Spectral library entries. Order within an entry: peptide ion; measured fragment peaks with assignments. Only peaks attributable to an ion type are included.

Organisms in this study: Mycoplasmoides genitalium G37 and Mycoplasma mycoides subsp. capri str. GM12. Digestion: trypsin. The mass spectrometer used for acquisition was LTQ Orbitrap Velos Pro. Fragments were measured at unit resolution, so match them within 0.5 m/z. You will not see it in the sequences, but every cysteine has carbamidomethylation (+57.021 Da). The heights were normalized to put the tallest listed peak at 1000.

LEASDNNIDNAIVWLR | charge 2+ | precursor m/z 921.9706
(474.4 777) <y3>
(573.4 1000) <y4>
(686.6 241) <y5>
(801.1 337) <y14^2>
(871.9 231) <y7>
(986.8 794) <y8>
(987.8 224) <y8 isotope>
(1099.9 411) <y9>
(1157.8 189) <b11>
(1214.0 216) <y10>
(1253.8 245) <b12-NH3>
(1254.8 227) <b12-NH3 isotope>
(1270.8 222) <b12>
(1352.9 201) <b13-NH3>
(1369.9 369) <b13>
(1556.1 253) <b14>
P(correct): 99%

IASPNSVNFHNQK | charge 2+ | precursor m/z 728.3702
(483.4 52) <b5>
(526.4 61) <y4>
(636.8 63) <y11^2>
(673.7 61) <y5>
(787.7 144) <y6>
(1067.9 65) <b10>
(1163.8 91) <b11-H2O>
(1167.8 80) <y10-NH3>
(1185.0 1000) <y10>
(1272.0 593) <y11>
P(correct): 99%